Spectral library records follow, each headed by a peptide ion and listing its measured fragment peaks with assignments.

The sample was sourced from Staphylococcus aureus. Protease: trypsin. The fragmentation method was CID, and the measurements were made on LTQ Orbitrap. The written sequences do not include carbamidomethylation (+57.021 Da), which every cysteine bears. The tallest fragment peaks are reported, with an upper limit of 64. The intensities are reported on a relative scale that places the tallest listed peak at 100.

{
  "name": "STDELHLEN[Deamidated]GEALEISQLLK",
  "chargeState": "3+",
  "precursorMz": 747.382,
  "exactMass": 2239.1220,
  "mz": [340.187,342.185,439.255,459.292,471.228,501.340,538.324,542.301,544.347,570.296,588.372,606.362,613.763,640.274,649.281,663.383,669.365,682.384,687.812,691.415,691.824,696.817,701.386,701.456,705.823,710.839,730.283,736.031,738.902,761.341,770.344,817.884,819.474,826.446,826.886,830.499,832.427,861.400,870.402,889.449,901.521,925.424,925.515,934.435,943.583,981.970,990.974,1014.620,1024.583,1026.529,1027.030,1029.505,1033.512,1036.517,1038.510,1047.516,1107.554,1153.625,1226.516,1235.604,1266.711,1297.557,1348.699,1363.759],
  "i": [6,11,11,11,15,13,8,7,6,24,36,13,6,10,21,64,26,27,13,9,8,9,10,50,29,6,10,5,7,8,31,5,6,97,23,67,18,5,13,7,11,17,100,6,22,6,25,5,60,8,11,7,6,10,17,49,11,59,7,11,26,11,8,6],
  "ion": ["","","","","","y4","","","","","y5","","b11++","b12-H2O++","b12++","","","","","","","b13-H2O++","","y6","b13++","","","","","b14-H2O++","b14++","b15-H2O++","","","b15++","y7","","b16-H2O++","b16++","","","b8","","b17++","y8","b18-H2O++","b18++","y9","","y18++","y18++ isotope","","","","b19-H2O++","b19++","","","b11","","","b12","",""]
}
Reliability: fairly high

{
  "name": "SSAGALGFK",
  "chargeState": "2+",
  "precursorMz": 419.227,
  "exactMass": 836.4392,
  "mz": [147.076,173.128,175.071,178.334,186.124,192.015,192.999,201.124,208.010,210.025,212.041,226.020,227.004,228.098,233.129,233.165,246.108,249.160,255.125,261.161,275.166,277.155,294.183,305.149,332.195,346.973,351.203,371.704,374.168,375.709,379.741,381.737,382.989,383.980,400.986,402.017,407.542,407.877,410.222,412.892,413.222,413.559,435.226,460.248,464.285,465.700,466.202,487.253,537.309,537.376,559.321,560.323,561.286,561.820,578.310,592.345,616.098,623.324,635.340,636.343,663.383,750.414,808.488,838.578],
  "i": [4,19,19,17,3,4,15,14,6,15,4,30,3,13,30,5,3,14,3,3,4,8,4,18,7,3,11,10,3,4,4,3,5,4,12,14,4,5,100,9,10,7,6,3,5,7,7,5,10,3,9,13,12,12,8,35,3,5,18,69,88,5,3,4],
  "ion": ["a2","","b2","","","","","","","","","","","b3-H2O","","","b3","","","","","y2-NH3","y2","","y7++","","y3","","b5","y8++","","","","","","","","","precursor-H2O++","","","","","","y4","","","b6","","","","","","","","y6","","","","","y7","y8","",""]
}
Reliability: high

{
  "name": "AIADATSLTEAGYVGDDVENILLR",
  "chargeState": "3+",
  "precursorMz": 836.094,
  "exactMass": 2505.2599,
  "mz": [288.203,401.287,514.372,543.277,556.332,572.303,611.350,621.838,627.425,628.413,632.805,633.310,671.364,682.339,725.382,731.879,732.379,743.392,754.673,757.456,767.399,767.898,786.400,818.380,819.353,856.524,875.410,882.441,932.480,934.571,938.988,948.010,955.473,971.547,973.481,982.500,982.998,997.453,1026.509,1033.522,1040.000,1044.510,1044.992,1045.552,1053.496,1068.551,1069.562,1086.578,1101.035,1101.536,1110.038,1126.567,1131.503,1143.599,1158.073,1161.574,1162.077,1166.579,1167.082,1242.672,1246.597,1264.603,1268.579,1363.670],
  "i": [29,33,8,9,9,9,10,14,10,31,11,12,7,16,13,8,11,18,9,47,13,14,12,11,7,14,7,20,11,17,11,11,12,8,17,7,13,7,7,12,7,31,9,17,100,7,10,26,13,32,83,11,30,73,11,17,27,46,79,9,16,43,11,27],
  "ion": ["y2","y3","y4","b6","","y10++","","y11++","","y5","","","","","b8-H2O","y13++","y13++ isotope","b8","","y6","y14++","y14++ isotope","","","","y7","","y16++","","","y17++","","b10-H2O","y8","b10","y18++","y18++ isotope","","b11-H2O","","","b11","","","","y20++","","y9","","b12","","y10-NH3","","y10","","y22++","y22++ isotope","","","y11","b13-H2O","b13","","b14"]
}
Reliability: high